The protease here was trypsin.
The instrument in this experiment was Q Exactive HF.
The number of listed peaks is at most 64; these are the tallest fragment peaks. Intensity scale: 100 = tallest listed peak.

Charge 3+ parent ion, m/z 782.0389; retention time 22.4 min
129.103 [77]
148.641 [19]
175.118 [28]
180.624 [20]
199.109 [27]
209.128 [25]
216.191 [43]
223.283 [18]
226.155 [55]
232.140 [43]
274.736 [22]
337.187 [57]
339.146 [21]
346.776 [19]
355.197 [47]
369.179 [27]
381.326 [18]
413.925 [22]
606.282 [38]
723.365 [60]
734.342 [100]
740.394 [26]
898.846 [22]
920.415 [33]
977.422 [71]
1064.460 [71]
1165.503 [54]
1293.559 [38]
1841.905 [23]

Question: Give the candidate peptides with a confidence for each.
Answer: KPEPAEAKAEGATSGGEGASGTEGR
Posterior probability: 0.99

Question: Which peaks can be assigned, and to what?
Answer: y1 = 175.118, y2 = 232.140, y6 = 606.282, y8 = 734.342, y10 = 920.415, y11 = 977.422, y12 = 1064.460, y13 = 1165.503, y15 = 1293.559, b2 = 226.155, b3 = 355.197, b7 = 723.365, b2-NH3 = 209.128, b3-H2O = 337.187